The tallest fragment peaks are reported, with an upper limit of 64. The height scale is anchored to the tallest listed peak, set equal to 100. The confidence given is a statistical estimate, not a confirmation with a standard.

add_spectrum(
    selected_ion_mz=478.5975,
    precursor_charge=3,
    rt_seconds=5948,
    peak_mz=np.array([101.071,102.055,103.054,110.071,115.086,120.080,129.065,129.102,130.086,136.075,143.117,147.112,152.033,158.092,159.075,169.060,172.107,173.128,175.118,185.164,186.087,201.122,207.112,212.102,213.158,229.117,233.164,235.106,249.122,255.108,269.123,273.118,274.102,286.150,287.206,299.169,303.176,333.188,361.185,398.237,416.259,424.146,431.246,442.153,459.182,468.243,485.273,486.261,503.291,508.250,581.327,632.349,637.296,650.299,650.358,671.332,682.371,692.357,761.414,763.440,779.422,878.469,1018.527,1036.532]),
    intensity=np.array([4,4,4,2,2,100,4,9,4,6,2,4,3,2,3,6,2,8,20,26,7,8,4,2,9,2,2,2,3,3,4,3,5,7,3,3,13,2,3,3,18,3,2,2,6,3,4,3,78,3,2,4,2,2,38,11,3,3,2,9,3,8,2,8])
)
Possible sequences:
- VIGQSADLFSLQR [99%]
Mods: none
Error: +2.3 ppm
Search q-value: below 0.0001
Neutral mass: 1432.771 Da
Residues whose order the peaks leave open: V1-I2, G3-Q4
Identified fragments:
m/z 120.08: immonium F
m/z 503.29: y4
m/z 650.36: y5
m/z 185.16: a2
m/z 175.12: y1
m/z 416.26: y3
m/z 303.18: y2
m/z 671.33: b7
m/z 763.44: y6
m/z 213.16: b2
m/z 173.13: internal-SL-CO
m/z 1036.53: y9
m/z 878.47: y7
m/z 201.12: internal-SL
m/z 186.09: internal-GQ
m/z 286.15: y2-NH3
m/z 274.10: internal-SAD
m/z 485.27: b5
m/z 207.11: internal-FS-CO
m/z 101.07: immonium Q
m/z 632.35: y5-H2O
m/z 299.17: internal-IGQ
m/z 159.08: internal-SA
m/z 468.24: b5-NH3
m/z 255.11: internal-GQS-H2O
m/z 273.12: internal-GQS
m/z 398.24: b4
m/z 486.26: y4-NH3
m/z 229.12: internal-DL
m/z 158.09: y1-NH3
m/z 235.11: internal-FS

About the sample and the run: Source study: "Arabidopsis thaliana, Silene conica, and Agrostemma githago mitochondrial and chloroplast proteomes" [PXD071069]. Proteins were proteolysed with trypsin. Data were collected with HCD fragmentation on Q Exactive HF.